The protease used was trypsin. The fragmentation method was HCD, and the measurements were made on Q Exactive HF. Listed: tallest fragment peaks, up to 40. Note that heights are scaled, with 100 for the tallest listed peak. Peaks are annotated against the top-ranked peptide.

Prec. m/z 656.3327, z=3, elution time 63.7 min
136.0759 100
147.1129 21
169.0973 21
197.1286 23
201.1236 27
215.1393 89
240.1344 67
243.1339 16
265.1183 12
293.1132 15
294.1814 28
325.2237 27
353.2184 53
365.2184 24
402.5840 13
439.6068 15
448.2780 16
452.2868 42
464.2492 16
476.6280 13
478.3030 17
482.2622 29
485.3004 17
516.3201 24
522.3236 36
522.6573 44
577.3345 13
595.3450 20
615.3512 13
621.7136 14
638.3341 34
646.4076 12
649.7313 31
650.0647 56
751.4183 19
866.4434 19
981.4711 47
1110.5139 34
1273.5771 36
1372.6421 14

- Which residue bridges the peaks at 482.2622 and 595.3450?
  The difference is 113.0828, which corresponds to leucine or isoleucine (L/I), residue mass 113.0841.

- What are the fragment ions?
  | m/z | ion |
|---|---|
| 136.0759 | immonium Y |
| 147.1129 | y1 |
| 169.0973 | int PA |
| 215.1393 | a2 |
| 240.1344 | int PAA |
| 243.1339 | b2 |
| 265.1183 | int YE-28 |
| 293.1132 | int YE |
| 294.1814 | y2 |
| 353.2184 | int IPAA |
| 365.2184 | y3 |
| 452.2868 | int PAAIV |
| 464.2492 | b5-18 |
| 478.3030 | y4 |
| 482.2622 | b5 |
| 577.3345 | b6-18 |
| 595.3450 | b6 |
| 615.3512 | int PAAIVY |
| 638.3341 | y5 |
| 751.4183 | y6 |
| 866.4434 | y7 |
| 981.4711 | y8 |
| 1110.5139 | y9 |
| 1273.5771 | y10 |
| 1372.6421 | y11 |

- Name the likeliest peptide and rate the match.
  EIPAAIVYEDDLC(cam)LAFK - 99%

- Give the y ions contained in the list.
  y1, y2, y3, y4, y5, y6, y7, y8, y9, y10 and y11.